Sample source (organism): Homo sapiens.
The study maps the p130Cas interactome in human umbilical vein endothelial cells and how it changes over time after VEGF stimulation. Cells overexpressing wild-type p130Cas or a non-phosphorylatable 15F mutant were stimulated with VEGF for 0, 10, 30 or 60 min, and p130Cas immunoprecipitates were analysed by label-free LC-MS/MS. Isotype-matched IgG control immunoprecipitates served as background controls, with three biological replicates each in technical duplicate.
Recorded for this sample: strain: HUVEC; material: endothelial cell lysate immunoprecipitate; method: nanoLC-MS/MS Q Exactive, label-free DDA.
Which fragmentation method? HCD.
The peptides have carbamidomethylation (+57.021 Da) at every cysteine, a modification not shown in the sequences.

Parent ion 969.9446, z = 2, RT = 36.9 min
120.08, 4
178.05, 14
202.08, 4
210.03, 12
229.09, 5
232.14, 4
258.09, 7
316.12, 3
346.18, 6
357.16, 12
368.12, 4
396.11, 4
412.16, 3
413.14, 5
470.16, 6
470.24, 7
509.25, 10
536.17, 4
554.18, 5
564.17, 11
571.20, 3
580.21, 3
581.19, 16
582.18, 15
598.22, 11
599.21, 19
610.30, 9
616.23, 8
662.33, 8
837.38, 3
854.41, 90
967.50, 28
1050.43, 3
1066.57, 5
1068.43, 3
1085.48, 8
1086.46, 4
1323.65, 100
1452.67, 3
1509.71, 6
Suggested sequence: GGNSNGEPCVLPFTYNGR [99%]
Modified residues: only the fixed ones; Molecular formula: C82H123N25O28S; Intensity explained: 75%; Bonds covered: 11 of 17; Protein match: Fibronectin (FN1, P02751); Taxon: Homo sapiens; Measured neutral mass: 1937.875 Da; Stretches of unproven order: G1-N3, G6-E7, P8-C9, P12-F13, G17-R18
Peak labels: 120.08 (Imm-F); 202.08 (internal NS); 229.09 (b3); 232.14 (y2); 258.09 (internal PC); 316.12 (b4); 346.18 (y3); 357.16 (internal PCV); 412.16 (b5-H2O); 413.14 (b5-NH3); 470.16 (b6-NH3); 509.25 (y4); 598.22 (b7-H2O); 599.21 (b7-NH3); 610.30 (y5); 616.23 (b7); 662.33 (y11^2+); 837.38 (y7-NH3); 854.41 (y7); 967.50 (y8); 1066.57 (y9); 1068.43 (b11-NH3); 1323.65 (y11); 1509.71 (y13)